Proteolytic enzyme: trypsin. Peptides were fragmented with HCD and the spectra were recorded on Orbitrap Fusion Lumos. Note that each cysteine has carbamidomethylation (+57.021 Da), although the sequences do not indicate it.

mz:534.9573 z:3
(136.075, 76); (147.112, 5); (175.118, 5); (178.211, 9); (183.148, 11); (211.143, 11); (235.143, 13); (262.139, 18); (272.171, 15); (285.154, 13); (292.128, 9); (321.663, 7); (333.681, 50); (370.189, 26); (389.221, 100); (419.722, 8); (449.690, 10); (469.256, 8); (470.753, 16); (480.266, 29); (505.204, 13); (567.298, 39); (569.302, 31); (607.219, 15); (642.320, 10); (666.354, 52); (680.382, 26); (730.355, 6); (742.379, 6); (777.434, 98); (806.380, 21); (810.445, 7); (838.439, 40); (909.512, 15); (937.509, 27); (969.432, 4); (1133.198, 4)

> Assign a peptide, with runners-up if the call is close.
SARTEPPVVPPAEPR
Match confidence: 0.99

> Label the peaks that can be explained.
ion	m/z
y(1)	175.118
y(2)	272.171
y(5)²⁺	285.154
b(6)²⁺	321.663
y(6)²⁺	333.681
b(7)²⁺	370.189
b(8)²⁺	419.722
b(9)²⁺	469.256
y(5)	569.302
b(6)	642.320
y(6)	666.354
a(8)	810.445
b(8)	838.439
a(9)	909.512
b(9)	937.509

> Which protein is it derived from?
DUF6542 domain-containing protein (MSMEI_5086, I7FJM2), residues 277 to 291; the same sequence is also encoded elsewhere (other genes: 1).

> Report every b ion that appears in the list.
b6, b7, b8 and b9.

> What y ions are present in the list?
y1, y2, y5 and y6.